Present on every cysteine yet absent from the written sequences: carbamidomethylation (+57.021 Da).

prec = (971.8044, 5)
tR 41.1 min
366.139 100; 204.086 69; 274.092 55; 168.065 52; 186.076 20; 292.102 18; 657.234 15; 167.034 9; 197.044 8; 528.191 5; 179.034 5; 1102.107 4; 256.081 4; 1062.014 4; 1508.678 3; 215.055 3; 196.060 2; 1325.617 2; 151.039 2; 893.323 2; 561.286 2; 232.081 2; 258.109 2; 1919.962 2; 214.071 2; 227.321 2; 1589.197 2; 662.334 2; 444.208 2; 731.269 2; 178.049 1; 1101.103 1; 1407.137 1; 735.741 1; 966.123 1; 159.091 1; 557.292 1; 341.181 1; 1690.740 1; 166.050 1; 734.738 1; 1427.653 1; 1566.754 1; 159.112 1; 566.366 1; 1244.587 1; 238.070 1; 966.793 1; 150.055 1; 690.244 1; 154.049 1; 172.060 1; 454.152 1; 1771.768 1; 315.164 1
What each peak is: 159.112 is a2, 168.065 is HexNAc-2H2O oxonium, 186.076 is HexNAc-H2O oxonium, 204.086 is HexNAc oxonium, 258.109 is internal QE, 274.092 is NeuAc-H2O oxonium, 292.102 is NeuAc oxonium, 315.164 is b3, 341.181 is y3-NH3, 366.139 is HexHexNAc oxonium, 444.208 is b4, 528.191 is Hex2HexNAc oxonium, 557.292 is b5, 657.234 is HexHexNAcNeuAc oxonium, 1062.014 is Y1++, 1244.587 is Y3++, 1325.617 is Y4++, 1919.962 is Y0
Peptide call: SVQEIQATFFYFTPN[Glycan:HexNAc6Hex7NeuAc2]K [fairly confident, 90%]
Modified residues: an N-glycan of composition HexNAc6Hex7NeuAc2 on N15
Formula: C203H312N28O107
Calculated mass: 4853.9834 Da
Matched intensity: 82%
Backbone bonds with an ion: 3 of 15
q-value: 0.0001

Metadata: The sample: material: plasma. Proteins were subjected to digestion with trypsin. Fragmentation technique: HCD.